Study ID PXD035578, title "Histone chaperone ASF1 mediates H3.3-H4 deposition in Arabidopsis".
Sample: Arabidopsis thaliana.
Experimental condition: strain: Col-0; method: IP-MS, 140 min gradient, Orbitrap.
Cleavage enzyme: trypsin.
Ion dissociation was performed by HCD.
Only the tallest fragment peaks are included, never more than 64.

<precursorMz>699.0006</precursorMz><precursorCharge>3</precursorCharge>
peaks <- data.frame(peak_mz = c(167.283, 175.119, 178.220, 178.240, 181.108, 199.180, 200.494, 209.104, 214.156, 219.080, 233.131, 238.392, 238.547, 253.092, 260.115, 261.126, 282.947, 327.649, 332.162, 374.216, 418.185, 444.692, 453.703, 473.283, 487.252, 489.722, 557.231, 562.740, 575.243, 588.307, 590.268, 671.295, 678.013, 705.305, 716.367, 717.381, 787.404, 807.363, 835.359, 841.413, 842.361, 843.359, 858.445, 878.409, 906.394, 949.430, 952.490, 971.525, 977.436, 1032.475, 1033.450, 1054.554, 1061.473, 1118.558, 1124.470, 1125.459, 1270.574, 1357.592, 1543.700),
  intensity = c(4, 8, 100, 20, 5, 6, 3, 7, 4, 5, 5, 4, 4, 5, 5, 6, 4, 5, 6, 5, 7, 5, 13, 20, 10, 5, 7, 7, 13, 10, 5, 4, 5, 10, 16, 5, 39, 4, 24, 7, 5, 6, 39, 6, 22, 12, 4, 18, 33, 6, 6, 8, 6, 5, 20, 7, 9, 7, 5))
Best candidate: RDESSPYAAM(ox)LAAQDVAQR (prob. 0.99)
PTMs: oxidation on M10 | Formula: C86H139N27O32S | Measured neutral mass: 2093.980 Da | Termini: one end was not made by the enzyme
Interpreted peaks: 175.119 -> y1, 219.080 -> int(AM(ox)), 233.131 -> int(PY-CO), 261.126 -> int(PY), 327.649 -> b6-H2O++, 332.162 -> int(PYA), 374.216 -> y3, 418.185 -> b7++, 444.692 -> b8-H2O++, 453.703 -> b8++, 473.283 -> y4, 557.231 -> b5-H2O, 562.740 -> b10++, 575.243 -> b5, 588.307 -> y5, 716.367 -> y6, 787.404 -> y7, 807.363 -> a7, 835.359 -> b7, 841.413 -> y8-NH3, 858.445 -> y8, 906.394 -> b8, 971.525 -> y9, 977.436 -> b9, 1118.558 -> y10, 1124.470 -> b10